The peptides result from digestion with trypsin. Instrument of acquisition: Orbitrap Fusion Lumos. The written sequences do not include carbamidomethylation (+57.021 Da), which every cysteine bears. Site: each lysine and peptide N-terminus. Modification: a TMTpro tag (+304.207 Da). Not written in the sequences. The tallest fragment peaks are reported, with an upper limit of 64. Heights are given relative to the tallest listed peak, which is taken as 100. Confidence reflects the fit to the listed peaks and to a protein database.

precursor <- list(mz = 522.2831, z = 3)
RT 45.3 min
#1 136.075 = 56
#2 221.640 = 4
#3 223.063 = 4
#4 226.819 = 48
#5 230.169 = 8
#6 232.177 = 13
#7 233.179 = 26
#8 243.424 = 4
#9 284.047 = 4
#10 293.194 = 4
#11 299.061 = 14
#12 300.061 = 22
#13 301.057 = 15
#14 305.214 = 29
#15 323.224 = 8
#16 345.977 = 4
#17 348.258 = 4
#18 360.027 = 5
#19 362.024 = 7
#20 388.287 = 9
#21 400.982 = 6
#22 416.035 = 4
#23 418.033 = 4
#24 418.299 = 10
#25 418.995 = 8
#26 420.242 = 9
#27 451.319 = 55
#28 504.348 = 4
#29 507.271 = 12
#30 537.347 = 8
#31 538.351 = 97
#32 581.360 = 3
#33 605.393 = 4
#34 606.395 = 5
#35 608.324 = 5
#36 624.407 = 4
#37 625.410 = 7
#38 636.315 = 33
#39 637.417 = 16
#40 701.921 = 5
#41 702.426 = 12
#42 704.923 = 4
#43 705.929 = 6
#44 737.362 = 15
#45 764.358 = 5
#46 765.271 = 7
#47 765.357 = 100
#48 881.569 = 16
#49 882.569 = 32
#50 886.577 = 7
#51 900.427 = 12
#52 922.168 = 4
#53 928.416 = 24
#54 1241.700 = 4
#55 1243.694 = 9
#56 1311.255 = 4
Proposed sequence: DSQ(deam)EYVSK
Chance of being right: 99%
PTMs: deamidation on Q3 | Monoisotopic mass: 1563.8277 Da | Precursor mass error: -0.2 ppm | Explained intensity: 55% | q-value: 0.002 | Measured neutral mass: 1563.827 Da
Explained peaks:
#1 136.075 = 56 = imm(Y)
#2 221.640 = 4 = ?
#3 223.063 = 4 = ?
#4 226.819 = 48 = ?
#5 230.169 = 8 = ?
#6 232.177 = 13 = ?
#7 233.179 = 26 = ?
#8 243.424 = 4 = ?
#9 284.047 = 4 = ?
#10 293.194 = 4 = ?
#11 299.061 = 14 = ?
#12 300.061 = 22 = ?
#13 301.057 = 15 = ?
#14 305.214 = 29 = intact tag
#15 323.224 = 8 = ?
#16 345.977 = 4 = ?
#17 348.258 = 4 = ?
#18 360.027 = 5 = ?
#19 362.024 = 7 = ?
#20 388.287 = 9 = ?
#21 400.982 = 6 = ?
#22 416.035 = 4 = ?
#23 418.033 = 4 = ?
#24 418.299 = 10 = ?
#25 418.995 = 8 = ?
#26 420.242 = 9 = b1
#27 451.319 = 55 = y1
#28 504.348 = 4 = ?
#29 507.271 = 12 = b2
#30 537.347 = 8 = ?
#31 538.351 = 97 = y2
#32 581.360 = 3 = ?
#33 605.393 = 4 = ?
#34 606.395 = 5 = ?
#35 608.324 = 5 = a3
#36 624.407 = 4 = ?
#37 625.410 = 7 = ?
#38 636.315 = 33 = b3
#39 637.417 = 16 = y3
#40 701.921 = 5 = ?
#41 702.426 = 12 = ?
#42 704.923 = 4 = ?
#43 705.929 = 6 = ?
#44 737.362 = 15 = a4
#45 764.358 = 5 = ?
#46 765.271 = 7 = ?
#47 765.357 = 100 = b4
#48 881.569 = 16 = ?
#49 882.569 = 32 = ?
#50 886.577 = 7 = ?
#51 900.427 = 12 = a5
#52 922.168 = 4 = ?
#53 928.416 = 24 = b5
#54 1241.700 = 4 = ?
#55 1243.694 = 9 = ?
#56 1311.255 = 4 = ?